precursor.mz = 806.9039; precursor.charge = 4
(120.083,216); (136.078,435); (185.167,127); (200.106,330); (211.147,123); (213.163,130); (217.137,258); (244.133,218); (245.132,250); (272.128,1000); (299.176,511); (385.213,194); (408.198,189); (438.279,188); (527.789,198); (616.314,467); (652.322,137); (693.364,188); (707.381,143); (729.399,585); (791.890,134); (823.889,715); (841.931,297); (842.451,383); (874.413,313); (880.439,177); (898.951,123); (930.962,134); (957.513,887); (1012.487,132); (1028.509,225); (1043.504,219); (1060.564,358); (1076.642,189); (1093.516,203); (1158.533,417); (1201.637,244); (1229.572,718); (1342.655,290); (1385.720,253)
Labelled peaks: y9 = 1093.516 | y14^2 = 823.889 | y15^2 = 874.413 | y16^2 = 930.962 | y17^2 = 1012.487 | b6 = 616.314 | b7 = 729.399 | b9 = 957.513 | b10^2 = 527.789 | b11 = 1201.637 | y14-CH4SO^2 = 791.890 | y16-CH4SO^2 = 898.951 | int SGV = 244.133 | int PFY = 408.198 | Imm-F = 120.083 | Imm-Y = 136.078
ID: RSESGVIIDPFYLTPDNQVFDAEHLM[Oxidation]SK 90%
PTMs: oxidation on M26 | Molecular formula: C143H218N36O47S | Precursor mass error: +11.4 ppm | Backbone bonds with an ion: 9 of 27 | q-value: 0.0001 | Order not shown by the fragments: R1-V6, I8-D9, P15-V19, F20-K28
Likely also present: DGVIADYDITAAMMK (2+, m/z 807.39): b3 = 272.128 | b4 = 385.213 | y6 = 652.322 | y8 = 880.439 | y9 = 1043.504 | y10 = 1158.533 | y11 = 1229.572 | y12 = 1342.655

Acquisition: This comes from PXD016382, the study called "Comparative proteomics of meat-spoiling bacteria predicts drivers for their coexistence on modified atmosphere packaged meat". The sample: material: bacterial cells; medium: meat simulation medium; time: exponential growth phase. Digestion enzyme: trypsin. Acquired on Q Exactive HF-X with HCD.